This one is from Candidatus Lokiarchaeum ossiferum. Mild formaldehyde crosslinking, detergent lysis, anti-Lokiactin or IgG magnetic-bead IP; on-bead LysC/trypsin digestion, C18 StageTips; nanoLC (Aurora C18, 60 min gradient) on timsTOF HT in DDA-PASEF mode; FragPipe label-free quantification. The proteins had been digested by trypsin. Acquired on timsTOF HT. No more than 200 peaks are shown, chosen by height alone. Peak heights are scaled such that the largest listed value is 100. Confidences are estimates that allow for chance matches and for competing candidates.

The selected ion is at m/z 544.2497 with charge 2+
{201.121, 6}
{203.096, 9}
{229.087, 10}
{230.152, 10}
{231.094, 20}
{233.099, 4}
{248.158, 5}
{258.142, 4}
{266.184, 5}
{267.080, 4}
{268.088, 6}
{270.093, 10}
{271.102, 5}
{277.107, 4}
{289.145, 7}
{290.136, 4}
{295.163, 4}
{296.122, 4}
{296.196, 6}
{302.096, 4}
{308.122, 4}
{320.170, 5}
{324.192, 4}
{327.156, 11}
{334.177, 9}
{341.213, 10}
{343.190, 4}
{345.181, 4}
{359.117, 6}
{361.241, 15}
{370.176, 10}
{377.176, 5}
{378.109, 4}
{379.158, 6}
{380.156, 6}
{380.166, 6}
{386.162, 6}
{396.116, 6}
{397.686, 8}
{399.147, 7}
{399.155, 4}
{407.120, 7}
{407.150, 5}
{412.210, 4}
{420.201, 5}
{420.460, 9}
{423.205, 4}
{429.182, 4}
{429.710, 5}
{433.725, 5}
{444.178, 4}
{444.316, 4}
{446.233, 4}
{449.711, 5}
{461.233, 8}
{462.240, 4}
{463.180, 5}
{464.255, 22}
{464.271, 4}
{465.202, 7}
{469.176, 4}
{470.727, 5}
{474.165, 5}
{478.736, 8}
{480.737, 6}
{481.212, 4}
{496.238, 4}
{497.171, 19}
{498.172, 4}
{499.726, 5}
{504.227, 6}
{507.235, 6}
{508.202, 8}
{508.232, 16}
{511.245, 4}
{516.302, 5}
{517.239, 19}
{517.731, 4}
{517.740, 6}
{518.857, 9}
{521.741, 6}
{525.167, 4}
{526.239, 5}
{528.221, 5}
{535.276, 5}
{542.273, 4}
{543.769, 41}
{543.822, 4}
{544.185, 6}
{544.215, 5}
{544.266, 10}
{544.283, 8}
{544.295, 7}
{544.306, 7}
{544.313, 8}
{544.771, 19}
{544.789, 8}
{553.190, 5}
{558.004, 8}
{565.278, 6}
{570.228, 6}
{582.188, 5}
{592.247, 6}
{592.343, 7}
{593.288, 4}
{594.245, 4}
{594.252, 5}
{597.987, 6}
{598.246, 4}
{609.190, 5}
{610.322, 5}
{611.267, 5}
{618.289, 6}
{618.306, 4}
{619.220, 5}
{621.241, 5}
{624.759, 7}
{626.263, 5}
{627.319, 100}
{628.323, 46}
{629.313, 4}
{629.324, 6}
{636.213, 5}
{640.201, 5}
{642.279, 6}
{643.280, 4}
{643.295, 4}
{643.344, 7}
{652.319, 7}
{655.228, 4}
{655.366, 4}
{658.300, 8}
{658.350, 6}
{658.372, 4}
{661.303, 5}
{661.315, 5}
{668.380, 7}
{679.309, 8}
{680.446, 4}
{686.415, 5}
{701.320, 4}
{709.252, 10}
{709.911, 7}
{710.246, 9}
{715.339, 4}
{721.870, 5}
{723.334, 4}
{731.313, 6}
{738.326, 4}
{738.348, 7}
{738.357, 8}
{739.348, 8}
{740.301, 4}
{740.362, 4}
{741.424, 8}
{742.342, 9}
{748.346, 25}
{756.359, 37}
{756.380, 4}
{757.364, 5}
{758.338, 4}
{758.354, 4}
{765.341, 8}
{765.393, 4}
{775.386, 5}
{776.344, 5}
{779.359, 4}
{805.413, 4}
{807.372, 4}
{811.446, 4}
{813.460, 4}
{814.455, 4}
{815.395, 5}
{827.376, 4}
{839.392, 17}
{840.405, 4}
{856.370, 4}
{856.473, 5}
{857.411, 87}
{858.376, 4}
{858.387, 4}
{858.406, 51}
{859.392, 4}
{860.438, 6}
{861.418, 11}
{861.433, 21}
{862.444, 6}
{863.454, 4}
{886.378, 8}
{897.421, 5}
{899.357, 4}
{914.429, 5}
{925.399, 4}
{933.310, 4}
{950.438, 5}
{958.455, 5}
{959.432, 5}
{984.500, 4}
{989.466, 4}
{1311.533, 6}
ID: ETTEYCLTK
P(correct): 99%
Other candidates: n/a
Modifications: none
Elemental formula: C46H74N10O18S
Calculated monoisotopic mass: 1086.4903 Da
Precursor error: -5.0 ppm
Bond coverage: 7 of 8
Taxon: Candidatus Lokiarchaeum
Matched peaks: 627.32 [y_5]; 857.41 [y_7]; 858.41 [y_7 M+1]; 628.32 [y_5 M+1]; 756.36 [y_6]; 464.26 [y_4]; 231.09 [b_2]; 497.17 [int TEYC]; 839.39 [y_7-H2O]; 361.24 [y_3]; 230.15 [y_2-H2O]; 709.25 [b_6-H2O]; 370.18 [y_6-NH3 2+]; 739.35 [y_6-NH3]; 738.35 [y_6-H2O]; 629.32 [y_5 M+2]; 380.17 [int YCL]; 248.16 [y_2]; 420.20 [y_7-H2O 2+]; 958.46 [y_8]; 470.73 [y_8-H2O 2+]; 757.36 [y_6 M+1]; 498.17 [int TEYC M+1]; 481.21 [int YCLT]